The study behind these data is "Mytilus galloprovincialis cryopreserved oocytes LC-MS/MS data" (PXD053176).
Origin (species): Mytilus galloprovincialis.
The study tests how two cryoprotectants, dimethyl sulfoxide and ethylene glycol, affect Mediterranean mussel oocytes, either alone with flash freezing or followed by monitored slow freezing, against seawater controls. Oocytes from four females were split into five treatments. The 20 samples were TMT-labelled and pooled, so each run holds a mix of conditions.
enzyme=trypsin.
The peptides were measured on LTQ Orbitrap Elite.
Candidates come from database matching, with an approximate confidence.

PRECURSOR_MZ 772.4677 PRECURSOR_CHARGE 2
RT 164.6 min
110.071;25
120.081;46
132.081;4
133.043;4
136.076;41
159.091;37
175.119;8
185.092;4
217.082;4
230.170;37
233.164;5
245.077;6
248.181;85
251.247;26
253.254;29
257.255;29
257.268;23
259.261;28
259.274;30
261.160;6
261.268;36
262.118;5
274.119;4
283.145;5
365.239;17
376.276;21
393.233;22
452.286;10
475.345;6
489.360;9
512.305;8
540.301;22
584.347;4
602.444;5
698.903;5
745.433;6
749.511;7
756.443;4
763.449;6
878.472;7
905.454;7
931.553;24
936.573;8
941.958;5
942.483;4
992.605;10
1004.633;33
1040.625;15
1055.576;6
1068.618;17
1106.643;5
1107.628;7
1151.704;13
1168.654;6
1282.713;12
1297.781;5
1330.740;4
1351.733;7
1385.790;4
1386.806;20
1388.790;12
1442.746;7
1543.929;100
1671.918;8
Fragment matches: y1 +K[+229.1629] = 376.276, y2 +I = 489.360, y3 +L = 602.444, y4 +F = 749.511, y7 +PSA = 1004.633, y8 +F = 1151.704, b1 +[+229.1629]-Y = 393.233, b2 +F = 540.301, b6 = 942.483, b7 +L = 1055.576, b8 +I = 1168.654, a1 = 365.239, a2 = 512.305, p = 1543.929, immonium F = 120.081, immonium Y = 136.076, tag ion = 230.170
Putative peptide: [+229.1629]-YFPSAFLIK[+229.1629]
ID confidence: 99%
Could also be: n/a
Molecular formula: C72[13C]8H120N12[15N]2O16; Error: -0.5 ppm; Intensity explained: 39%; Cleavages seen: 6 of 8; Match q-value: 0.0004; Species: Mytilus galloprovincialis; Order not fixed by the main ion series: P3-A5